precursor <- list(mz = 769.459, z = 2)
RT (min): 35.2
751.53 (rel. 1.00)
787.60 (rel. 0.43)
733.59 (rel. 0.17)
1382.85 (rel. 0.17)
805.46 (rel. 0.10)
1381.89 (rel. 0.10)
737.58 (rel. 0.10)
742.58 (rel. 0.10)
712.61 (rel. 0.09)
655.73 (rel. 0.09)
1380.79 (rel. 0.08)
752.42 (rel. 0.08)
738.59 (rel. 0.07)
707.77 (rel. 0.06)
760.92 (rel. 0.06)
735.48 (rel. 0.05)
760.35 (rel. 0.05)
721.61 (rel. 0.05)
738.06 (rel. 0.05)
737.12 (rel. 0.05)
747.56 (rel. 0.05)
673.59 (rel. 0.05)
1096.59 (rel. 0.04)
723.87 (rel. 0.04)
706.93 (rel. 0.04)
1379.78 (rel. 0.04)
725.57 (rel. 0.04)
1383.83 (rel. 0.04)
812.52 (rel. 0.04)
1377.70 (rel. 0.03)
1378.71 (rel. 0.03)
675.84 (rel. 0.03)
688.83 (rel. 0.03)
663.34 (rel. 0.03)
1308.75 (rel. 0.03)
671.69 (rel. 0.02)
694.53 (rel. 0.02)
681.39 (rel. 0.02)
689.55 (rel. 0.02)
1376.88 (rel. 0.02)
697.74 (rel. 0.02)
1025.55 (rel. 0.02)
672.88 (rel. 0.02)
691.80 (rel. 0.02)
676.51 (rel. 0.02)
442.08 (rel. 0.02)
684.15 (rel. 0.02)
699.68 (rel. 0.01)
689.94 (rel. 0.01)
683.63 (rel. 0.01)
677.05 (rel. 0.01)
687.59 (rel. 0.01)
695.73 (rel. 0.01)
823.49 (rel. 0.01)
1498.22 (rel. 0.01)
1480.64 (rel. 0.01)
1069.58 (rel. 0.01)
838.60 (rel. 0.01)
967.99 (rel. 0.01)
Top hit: (+304.21)-HAGRPYTK(+304.21) - 0.90
PTMs: a TMTpro tag on the N-terminus and a TMTpro tag on K8; Elemental formula: C57[13C]14H114N16[15N]4O17; Backbone bonds with an ion: 3 of 7; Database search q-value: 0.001; From protein: Amine oxidase (KY5_6313, A0A291QHY4); Organism: Streptomyces formicae
Peak assignments: 805.46 [b(5)-H2O], 812.52 [y(4)], 823.49 [b(5)], 1096.59 [y(7)]

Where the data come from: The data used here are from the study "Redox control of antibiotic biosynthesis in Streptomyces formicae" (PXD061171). The sample analysed here came from Streptomyces formicae. Sample conditions: material: whole-cell biomass; medium: SFM agar; time: 5 days growth. Cleaved with trypsin. Spectra were recorded on Orbitrap Eclipse using CID fragmentation. Fragment masses are of low resolution, good to about 0.5 m/z.